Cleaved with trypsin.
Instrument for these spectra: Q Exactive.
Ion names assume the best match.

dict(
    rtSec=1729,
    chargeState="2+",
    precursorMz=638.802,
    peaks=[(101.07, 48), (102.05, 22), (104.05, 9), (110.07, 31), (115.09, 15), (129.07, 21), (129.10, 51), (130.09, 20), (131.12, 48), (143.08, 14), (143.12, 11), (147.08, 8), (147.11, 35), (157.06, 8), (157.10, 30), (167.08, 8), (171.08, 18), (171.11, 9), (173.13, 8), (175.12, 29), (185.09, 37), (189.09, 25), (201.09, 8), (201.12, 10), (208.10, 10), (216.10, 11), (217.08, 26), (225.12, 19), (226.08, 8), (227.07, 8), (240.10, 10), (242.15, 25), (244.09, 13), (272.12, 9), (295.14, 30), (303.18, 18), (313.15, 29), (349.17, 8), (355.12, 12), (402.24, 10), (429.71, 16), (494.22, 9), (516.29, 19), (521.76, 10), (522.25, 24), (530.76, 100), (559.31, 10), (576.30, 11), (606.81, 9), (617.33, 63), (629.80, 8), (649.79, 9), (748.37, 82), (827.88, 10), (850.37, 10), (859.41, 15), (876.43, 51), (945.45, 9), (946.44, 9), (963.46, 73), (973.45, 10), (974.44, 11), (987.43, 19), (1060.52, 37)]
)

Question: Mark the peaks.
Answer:
y1 +R	175.12
y2 +Q	303.18
y3 +V	402.24
y4 +N	516.29
y5 +T	617.33
y6 +M	748.37
y7 +Q	876.43
y8 +S	963.46
y9 +P	1060.52
y9²⁺	530.76
b2 +TD	217.08
y7-NH3	859.41
y7-H2O²⁺	429.71
y8-H2O	945.45
y8-NH3	946.44
y9-H2O²⁺	521.76
y9-NH3²⁺	522.25
a2	189.09
int. PS-CO	157.10
int. PS-H2O	167.08
int. PS	185.09
int. SQ	216.10
int. PSQ-H2O	295.14
int. PSQ	313.15
Q immonium	101.07
M immonium	104.05

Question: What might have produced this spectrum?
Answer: TDPSQMTNVQR, 99%

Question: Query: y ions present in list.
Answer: y1, y2, y3, y4, y5, y6, y7, y8 and y9.